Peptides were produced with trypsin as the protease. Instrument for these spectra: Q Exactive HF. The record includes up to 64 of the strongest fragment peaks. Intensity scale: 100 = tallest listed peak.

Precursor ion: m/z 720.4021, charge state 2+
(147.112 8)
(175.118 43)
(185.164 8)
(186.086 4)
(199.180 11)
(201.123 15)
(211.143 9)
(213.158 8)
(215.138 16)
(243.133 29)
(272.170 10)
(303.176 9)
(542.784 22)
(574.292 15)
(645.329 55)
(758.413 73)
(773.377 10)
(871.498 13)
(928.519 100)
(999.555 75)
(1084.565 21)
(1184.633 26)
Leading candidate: VGVGQAGIIAAAEQR
Est. probability: 0.70
Other possibilities: VGVGQAGILAAAEQR (0.30)
These differ only by I and L, which have the same mass.
Interpreted peaks for the first candidate: 175.118 (y1), 186.086 (int(GQ)), 303.176 (y2), 574.292 (y5), 645.329 (y6), 758.413 (y7), 871.498 (y8), 928.519 (y9), 999.555 (y10), 1184.633 (y12)